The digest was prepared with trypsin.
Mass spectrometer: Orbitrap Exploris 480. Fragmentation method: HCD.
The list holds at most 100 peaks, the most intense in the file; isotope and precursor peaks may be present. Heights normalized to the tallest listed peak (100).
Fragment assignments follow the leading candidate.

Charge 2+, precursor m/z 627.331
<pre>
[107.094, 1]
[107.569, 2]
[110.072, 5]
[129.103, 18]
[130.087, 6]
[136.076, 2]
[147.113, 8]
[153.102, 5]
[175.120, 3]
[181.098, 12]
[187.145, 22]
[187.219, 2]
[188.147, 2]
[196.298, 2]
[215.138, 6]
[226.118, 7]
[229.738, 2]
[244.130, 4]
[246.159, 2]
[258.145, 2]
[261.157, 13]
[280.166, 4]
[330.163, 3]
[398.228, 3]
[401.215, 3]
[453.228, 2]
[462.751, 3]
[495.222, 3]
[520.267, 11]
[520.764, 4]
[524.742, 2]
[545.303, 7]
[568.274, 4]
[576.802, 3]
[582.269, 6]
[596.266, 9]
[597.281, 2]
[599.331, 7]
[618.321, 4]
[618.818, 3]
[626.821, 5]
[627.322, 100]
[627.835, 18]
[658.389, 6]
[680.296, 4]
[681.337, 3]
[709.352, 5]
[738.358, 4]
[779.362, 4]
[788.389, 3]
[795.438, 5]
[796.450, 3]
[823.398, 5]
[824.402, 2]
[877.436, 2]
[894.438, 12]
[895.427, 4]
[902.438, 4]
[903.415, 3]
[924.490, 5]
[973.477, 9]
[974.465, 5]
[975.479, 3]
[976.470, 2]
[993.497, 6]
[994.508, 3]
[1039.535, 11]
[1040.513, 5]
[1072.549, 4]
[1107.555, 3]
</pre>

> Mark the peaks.
147.113 y(1) +K, 261.157 y(2) +N, 545.303 y(5) +NAV, 658.389 y(6) +I, 795.438 y(7) +H, 398.228 y(7)++, 924.490 y(8) +E, 462.751 y(8)++, 1039.535 y(9) +D, 520.267 y(9)++, 576.802 y(10)++ +L, 215.138 b(2) +TL, 330.163 b(3) +D, 596.266 b(5) +EH, 709.352 b(6) +I, 823.398 b(7) +N, 894.438 b(8) +A, 993.497 b(9) +V, 1107.555 b(10) +N, 129.103 y(1)-H2O, 130.087 y(1)-NH3, 244.130 y(2)-NH3, 976.470 b(9)-NH3, 187.145 a(2), 568.274 a(5), 618.321 prec-H2O++, 495.222 int(LDEH), 110.072 H immonium, 188.147 a(2) isotope, 520.764 y(9)++ isotope, 618.818 prec-H2O++ isotope, 824.402 b(7) isotope, 994.508 b(9) isotope

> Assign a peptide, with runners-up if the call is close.
TLDEHINAVNK, probability 0.99